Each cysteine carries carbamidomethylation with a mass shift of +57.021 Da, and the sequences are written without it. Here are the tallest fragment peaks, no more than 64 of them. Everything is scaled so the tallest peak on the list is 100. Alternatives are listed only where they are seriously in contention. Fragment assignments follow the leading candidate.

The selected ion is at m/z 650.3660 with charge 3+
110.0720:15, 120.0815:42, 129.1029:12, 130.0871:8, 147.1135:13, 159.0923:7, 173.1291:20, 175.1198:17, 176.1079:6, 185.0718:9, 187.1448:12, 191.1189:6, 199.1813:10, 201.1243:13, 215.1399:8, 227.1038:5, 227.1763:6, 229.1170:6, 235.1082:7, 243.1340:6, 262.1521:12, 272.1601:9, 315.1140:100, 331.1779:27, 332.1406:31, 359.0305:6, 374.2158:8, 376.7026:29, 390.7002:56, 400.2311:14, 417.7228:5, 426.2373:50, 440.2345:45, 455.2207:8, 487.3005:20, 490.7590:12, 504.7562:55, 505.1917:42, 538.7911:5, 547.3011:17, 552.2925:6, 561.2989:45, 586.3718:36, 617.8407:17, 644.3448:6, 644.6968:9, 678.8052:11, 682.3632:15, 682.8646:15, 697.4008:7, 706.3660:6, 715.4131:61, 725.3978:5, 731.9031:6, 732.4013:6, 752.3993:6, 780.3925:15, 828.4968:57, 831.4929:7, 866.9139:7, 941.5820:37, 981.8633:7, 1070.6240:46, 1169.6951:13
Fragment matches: 175.12 [y1 +R]; 374.22 [y3 +QA]; 487.30 [y4 +L]; 586.37 [y5 +V]; 715.41 [y6 +E]; 828.50 [y7 +L]; 941.58 [y8 +L]; 1070.62 [y9 +E]; 1169.70 [y10 +V]; 400.23 [b3 +RKD]; 780.39 [b6 +WGH]; 390.70 [b6²⁺]; 440.23 [b7²⁺ +V]; 504.76 [b8²⁺ +E]; 561.30 [b9²⁺ +L]; 617.84 [b10²⁺ +L]; 682.36 [b11²⁺ +E]; 731.90 [b12²⁺ +V]; 697.40 [y6-H2O]; 552.29 [b9-H2O²⁺]; 752.40 [a6]; 199.18 [int LL-CO]; 201.12 [int VE-CO]; 215.14 [int EL-CO]; 227.18 [int LL]; 229.12 [int VE]; 243.13 [int EL]; 110.07 [H immonium]; 159.09 [W immonium]; 682.86 [b11²⁺+i]; 732.40 [b12²⁺+i]
Likeliest peptide: RKDWGHVELLEVLQAR
Probability correct: 99%
Elemental formula: C87H141N27O24; Calculated monoisotopic mass: 1948.0643 Da; Error: +6.1 ppm; Explained intensity: 55%; Protein match: DNA-directed RNA polymerase, mitochondrial (POLRMT, O00411); Location: 54-69; Species: Homo sapiens; Measured neutral mass: 1948.076 Da; Stretches of unproven order: R1-D3, W4-H6, Q14-A15

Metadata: The sample comes from Homo sapiens. The protein sample was treated with trypsin for digestion. Note that fragmentation was by HCD.